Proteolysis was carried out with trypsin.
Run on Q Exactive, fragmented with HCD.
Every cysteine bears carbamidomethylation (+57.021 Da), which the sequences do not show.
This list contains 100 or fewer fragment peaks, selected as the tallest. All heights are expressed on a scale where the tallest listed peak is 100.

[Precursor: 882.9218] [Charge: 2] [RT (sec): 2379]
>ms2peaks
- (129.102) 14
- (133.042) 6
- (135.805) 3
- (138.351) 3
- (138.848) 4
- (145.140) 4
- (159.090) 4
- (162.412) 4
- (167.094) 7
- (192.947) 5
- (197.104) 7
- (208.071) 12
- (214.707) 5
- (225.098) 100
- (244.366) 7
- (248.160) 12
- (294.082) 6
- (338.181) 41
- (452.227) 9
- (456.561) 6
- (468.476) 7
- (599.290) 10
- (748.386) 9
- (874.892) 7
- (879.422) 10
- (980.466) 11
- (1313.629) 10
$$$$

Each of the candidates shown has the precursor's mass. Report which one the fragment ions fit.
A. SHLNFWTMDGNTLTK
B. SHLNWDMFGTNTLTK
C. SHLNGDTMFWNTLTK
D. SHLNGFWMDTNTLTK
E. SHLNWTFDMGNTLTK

SHLNFWTMDGNTLTK (A). Matches (b and y ions) = 9 for A, 5 for B, 5 for C, 5 for D and 6 for E.

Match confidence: firm, 99%
Ion assignments: 248.160 -> y2; 748.386 -> y7; 879.422 -> y8; 980.466 -> y9; 1313.629 -> y11; 225.098 -> b2; 338.181 -> b3; 452.227 -> b4; 599.290 -> b5; 129.102 -> y1-H2O; 197.104 -> a2; 159.090 -> W immonium